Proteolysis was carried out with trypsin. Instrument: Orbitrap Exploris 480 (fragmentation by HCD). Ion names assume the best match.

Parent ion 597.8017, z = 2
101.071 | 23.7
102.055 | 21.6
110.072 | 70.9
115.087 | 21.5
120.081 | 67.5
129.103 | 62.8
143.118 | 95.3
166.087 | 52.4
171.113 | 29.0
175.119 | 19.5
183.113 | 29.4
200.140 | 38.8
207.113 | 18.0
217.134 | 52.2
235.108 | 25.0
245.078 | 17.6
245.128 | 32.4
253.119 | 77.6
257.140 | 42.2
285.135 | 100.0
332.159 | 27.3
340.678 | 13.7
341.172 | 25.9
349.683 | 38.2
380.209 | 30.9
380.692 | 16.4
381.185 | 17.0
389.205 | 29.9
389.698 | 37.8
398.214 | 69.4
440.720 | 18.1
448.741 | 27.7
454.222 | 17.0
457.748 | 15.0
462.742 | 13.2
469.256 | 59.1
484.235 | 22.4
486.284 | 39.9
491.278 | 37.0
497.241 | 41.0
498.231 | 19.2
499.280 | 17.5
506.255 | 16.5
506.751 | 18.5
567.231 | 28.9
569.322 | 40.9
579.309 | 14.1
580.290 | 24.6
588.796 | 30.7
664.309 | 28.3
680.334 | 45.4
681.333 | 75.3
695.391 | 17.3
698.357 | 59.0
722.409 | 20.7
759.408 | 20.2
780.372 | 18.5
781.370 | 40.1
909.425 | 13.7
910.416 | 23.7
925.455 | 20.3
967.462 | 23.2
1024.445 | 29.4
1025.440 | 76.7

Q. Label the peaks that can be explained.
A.
- y1 +F, 166.09
- y2 +S, 253.12
- y4 +PF, 497.24
- y8, 967.46
- y8++, 484.24
- b6, 698.36
- b6++, 349.68
- b7++ +P, 398.21
- y2-H2O, 235.11
- b6-NH3, 681.33
- b6-H2O++, 340.68
- b6-NH3++, 341.17
- b7-H2O++, 389.21
- b7-NH3++, 389.70
- b8-NH3, 925.46
- b8-H2O++, 462.74
- b9-H2O++, 506.26
- b9-NH3++, 506.75
- a1, 101.07
- a2, 200.14
- precursor-H2O++, 588.80
- internal PFS, 332.16
- imm F, 120.08

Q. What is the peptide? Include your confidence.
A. QVKNNNPFSF (prob. 98%)

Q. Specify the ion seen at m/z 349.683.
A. What appears at m/z 349.683 is b6++, namely the first 6 residues (QVKNNN), charge 2+.